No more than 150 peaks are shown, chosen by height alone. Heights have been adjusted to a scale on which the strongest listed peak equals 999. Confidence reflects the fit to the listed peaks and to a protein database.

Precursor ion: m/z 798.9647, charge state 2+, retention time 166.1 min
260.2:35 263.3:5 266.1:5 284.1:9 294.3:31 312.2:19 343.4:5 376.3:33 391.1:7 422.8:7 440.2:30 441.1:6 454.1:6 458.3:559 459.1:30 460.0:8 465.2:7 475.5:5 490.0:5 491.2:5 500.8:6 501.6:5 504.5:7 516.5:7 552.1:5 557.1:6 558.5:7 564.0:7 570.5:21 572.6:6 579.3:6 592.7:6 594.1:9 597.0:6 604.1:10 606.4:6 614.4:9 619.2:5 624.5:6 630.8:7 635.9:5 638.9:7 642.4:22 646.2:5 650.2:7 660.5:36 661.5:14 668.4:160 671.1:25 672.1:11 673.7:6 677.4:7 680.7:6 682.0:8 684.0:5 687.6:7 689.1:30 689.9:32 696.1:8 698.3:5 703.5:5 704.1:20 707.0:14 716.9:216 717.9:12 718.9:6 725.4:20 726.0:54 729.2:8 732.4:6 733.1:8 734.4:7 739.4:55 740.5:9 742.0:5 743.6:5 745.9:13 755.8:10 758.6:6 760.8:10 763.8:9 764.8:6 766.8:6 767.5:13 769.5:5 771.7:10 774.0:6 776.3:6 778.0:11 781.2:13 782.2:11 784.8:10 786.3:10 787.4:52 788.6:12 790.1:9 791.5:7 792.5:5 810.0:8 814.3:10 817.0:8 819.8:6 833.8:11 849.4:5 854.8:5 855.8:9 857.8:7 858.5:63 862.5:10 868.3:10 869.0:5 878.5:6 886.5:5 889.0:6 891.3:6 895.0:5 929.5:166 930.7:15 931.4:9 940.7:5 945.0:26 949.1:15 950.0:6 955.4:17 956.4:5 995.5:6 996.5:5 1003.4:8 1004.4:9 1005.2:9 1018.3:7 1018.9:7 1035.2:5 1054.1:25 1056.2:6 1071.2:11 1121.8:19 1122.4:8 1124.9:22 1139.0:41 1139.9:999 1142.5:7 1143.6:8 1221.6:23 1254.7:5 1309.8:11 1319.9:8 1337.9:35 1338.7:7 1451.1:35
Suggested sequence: (+229.16)-IWLSEAPIPTLQ
Assignment confidence: 99%
Modifications: a TMT 6/10/11-plex tag on the N-terminus
Molecular formula: C73[13C]4H122N15[15N]O20
Backbone bonds with an ion: 6 of 11
Source protein: Nicotinate phosphoribosyltransferase (PAPYR_260, A0ABQ8UV92)
Residues: 528-539
Assigned peaks: [(1139.9, "b8+"), (458.3, "y4+"), (929.5, "b6+"), (668.4, "y6+"), (858.5, "b5+"), (739.4, "y7+"), (260.2, "y2+"), (1451.1, "b11+"), (1337.9, "b10+"), (459.1, "y4+ 13C"), (440.2, "y4-H2O+"), (642.4, "b3+"), (930.7, "b6+ 13C"), (740.5, "y7+ 13C"), (1338.7, "b10+ 13C"), (441.1, "y4-H2O+ 13C")]

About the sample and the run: Sampled organism(s): Paratrimastix pyriformis. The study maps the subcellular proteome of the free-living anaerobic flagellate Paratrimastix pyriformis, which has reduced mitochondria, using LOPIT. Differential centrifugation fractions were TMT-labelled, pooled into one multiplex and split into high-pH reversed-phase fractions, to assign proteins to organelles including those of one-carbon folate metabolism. Digested with trypsin. How were the spectra acquired? On Orbitrap Fusion, using CID. MS2 resolution: low (0.5 m/z tolerance).